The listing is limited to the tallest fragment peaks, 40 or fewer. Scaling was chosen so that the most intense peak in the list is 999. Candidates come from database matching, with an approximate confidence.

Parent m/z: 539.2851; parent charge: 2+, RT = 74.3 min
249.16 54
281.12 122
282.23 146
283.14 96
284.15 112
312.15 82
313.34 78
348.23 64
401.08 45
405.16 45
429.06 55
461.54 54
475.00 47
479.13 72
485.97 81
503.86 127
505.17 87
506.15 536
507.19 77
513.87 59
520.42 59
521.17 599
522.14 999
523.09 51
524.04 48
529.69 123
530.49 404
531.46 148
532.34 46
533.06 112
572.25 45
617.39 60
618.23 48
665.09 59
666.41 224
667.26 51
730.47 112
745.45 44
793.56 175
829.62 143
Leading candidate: none found
Measured neutral mass: 1076.556 Da

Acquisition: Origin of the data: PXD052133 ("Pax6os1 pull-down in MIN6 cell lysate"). The sample analysed here came from Mus musculus. RNA pull-down to identify proteins binding the lncRNA Pax6os1 in the mouse insulinoma beta cell line MIN6. In vitro transcribed aptamer-tagged Pax6os1 or a control Slc16a1 3' UTR RNA was incubated with heavy or light SILAC-labelled MIN6 lysates respectively, and the eluates were mixed and analysed in two replicate sets. Sample details: strain: MIN6; material: cell lysate; treatment: RNA pull-down; bait: Pax6os1 (heavy) mixed with Slc16a1 3' UTR control (light). The peptides come from proteins digested with trypsin. Acquired on Orbitrap Fusion with CID. Fragments were measured at unit resolution, so match them within 0.5 m/z.